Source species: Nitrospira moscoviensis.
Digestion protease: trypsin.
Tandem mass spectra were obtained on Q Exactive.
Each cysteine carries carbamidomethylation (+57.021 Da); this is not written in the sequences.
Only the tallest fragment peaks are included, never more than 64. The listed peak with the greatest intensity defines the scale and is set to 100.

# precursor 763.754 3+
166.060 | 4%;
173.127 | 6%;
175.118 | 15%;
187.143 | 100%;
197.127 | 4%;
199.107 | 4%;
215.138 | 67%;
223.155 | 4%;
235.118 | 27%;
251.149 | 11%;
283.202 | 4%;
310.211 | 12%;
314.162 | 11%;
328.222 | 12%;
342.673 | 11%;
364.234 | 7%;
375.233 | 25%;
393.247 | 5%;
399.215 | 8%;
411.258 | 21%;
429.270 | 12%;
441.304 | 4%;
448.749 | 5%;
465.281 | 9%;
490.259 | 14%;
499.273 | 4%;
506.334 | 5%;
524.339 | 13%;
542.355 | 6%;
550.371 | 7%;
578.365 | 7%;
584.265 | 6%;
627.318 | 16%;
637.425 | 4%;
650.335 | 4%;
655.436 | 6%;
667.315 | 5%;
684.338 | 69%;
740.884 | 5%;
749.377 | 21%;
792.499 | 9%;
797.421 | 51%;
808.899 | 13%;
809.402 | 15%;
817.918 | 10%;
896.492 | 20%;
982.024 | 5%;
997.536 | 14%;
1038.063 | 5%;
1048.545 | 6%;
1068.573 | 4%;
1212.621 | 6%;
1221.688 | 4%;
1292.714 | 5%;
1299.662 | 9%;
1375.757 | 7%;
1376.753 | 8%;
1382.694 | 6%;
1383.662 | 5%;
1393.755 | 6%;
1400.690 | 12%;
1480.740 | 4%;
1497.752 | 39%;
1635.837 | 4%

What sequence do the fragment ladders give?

Precursor m/z 763.754 at 3+ works out to 2288.240 Da neutral mass.

In the y series, reading runs from the C-terminus and begins at water plus a proton (19.018):
y1 175.118: +156.100 = R
y3 375.233: +200.115 = possibly L/I + S, or T + V (order not shown)
y4 490.259: +115.026 = D
y5 627.318: +137.059 = H
y6 684.338: +57.020 = G
y7 797.421: +113.083 = L/I
y8 896.492: +99.071 = V
y9 997.536: +101.044 = T
y10 1068.573: +71.037 = A
y12 1212.621: +144.048 = possibly G + S (order not shown)
y13 1299.662: +87.041 = S
y14 1400.690: +101.028 = T
y15 1497.752: +97.062 = P
MH+ minus the last y ion: 791.50 = a gap of unknown composition

b ions, from the N-terminus, starting at a proton (1.007):
b2 215.138: +214.131 = possibly L/I + T (order not shown)
b3 328.222: +113.084 = L/I
b4 429.270: +101.048 = T
b5 542.355: +113.085 = L/I
b6 655.436: +113.081 = L/I
b7 792.499: +137.063 = H
b? 1221.688: +429.189 = a gap of unknown composition
b? 1292.714: +71.026 = A
b? 1393.755: +101.041 = T

Together the steps give [214.131]LTLLHPTS[144.048]ATVLGHD[200.115]R, with each open stretch written as its mass. I and L are not distinguished.

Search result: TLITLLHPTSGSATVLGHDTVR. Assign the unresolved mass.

The gap of 214.131 is TL, calculated 214.132.
The gap of 144.048 is GS, calculated 144.053.
The gap of 200.115 is TV, calculated 200.116.
Its calculated mass is 2288.249 Da, and the precursor gives 2288.240.

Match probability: 99%
Assigned peaks: 187.143 -> a2+, 684.338 -> y6+, 215.138 -> b2+, 797.421 -> y7+, 1497.752 -> y15+, 235.118 -> internal HP, 375.233 -> y3+, 411.258 -> b4-H2O+, 749.377 -> y15++, 896.492 -> y8+, 627.318 -> y5+, 175.118 -> y1+, 809.402 -> y16-NH3++, 490.259 -> y4+, 997.536 -> y9+, 808.899 -> y16-H2O++, 524.339 -> b5-H2O+, 310.211 -> b3-H2O+, 328.222 -> b3+, 1400.690 -> y14+, 429.270 -> b4+, 314.162 -> y5++, 251.149 -> internal LH, 342.673 -> y6++, 817.918 -> y16++, 465.281 -> internal TLLH, 1299.662 -> y13+, 792.499 -> b7+, 399.215 -> y7++, 1376.753 -> b14-H2O+ 13C, 364.234 -> internal LLH, 1375.757 -> b14-H2O+, 542.355 -> b5+, 655.436 -> b6+, 1212.621 -> y12+, 1382.694 -> y14-H2O+, 1393.755 -> b14+, 1292.714 -> b13+, 667.315 -> y6-NH3+, 1038.063 -> y20++, 448.749 -> y8++, 1068.573 -> y10+, 197.127 -> b2-H2O+, 1480.740 -> y15-NH3+, 499.273 -> y9++, 199.107 -> internal PT, 637.425 -> b6-H2O+, 223.155 -> internal LH-CO, 650.335 -> y13++, 441.304 -> internal LITL, 1221.688 -> b12+